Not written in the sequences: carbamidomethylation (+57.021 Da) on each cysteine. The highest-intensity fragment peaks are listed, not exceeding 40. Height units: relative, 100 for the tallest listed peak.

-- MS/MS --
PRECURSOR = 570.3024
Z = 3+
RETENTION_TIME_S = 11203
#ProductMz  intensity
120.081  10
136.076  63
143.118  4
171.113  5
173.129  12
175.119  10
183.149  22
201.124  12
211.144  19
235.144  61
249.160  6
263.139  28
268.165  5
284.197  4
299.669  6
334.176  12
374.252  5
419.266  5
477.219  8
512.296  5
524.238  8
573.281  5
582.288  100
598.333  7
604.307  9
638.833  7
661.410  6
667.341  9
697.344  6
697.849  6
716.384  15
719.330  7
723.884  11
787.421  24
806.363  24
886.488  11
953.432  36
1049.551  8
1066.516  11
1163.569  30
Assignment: VYLGLPLFSDDDAKR
Estimated confidence: confident, 99%
Next best: none found
Explained intensity: 79%
Backbone bonds with an ion: 11 of 14
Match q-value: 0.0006
Neutral mass: 1707.885 Da
Specificity: one end was not made by the enzyme
Order not shown by the fragments: V1-Y2, A13-K14
Peak identities: y(10)²⁺ (582.288), immonium Y (136.076), a(2) (235.144), y(8) (953.432), y(10) (1163.569), b(2) (263.139), y(7) (806.363), internal LP-CO (183.149), internal LP (211.144), internal YLG (334.176), y(13)²⁺ (723.884), y(9) (1066.516), immonium F (120.081), y(1) (175.119), y(5) (604.307), y(12)²⁺ (667.341), y(8)²⁺ (477.219), y(6) (719.330), y(11)²⁺ (638.833), internal LG (171.113), y(3) (374.252), y(10)-H2O²⁺ (573.281), internal GLP (268.165), internal LGL (284.197), internal LG-CO (143.118)

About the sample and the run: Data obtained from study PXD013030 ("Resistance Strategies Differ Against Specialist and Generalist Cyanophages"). Experimental condition: organism: Synechococcus; treatment: cyanophage infection. Digestion enzyme: trypsin. Instrument: Q Exactive (fragmentation by HCD).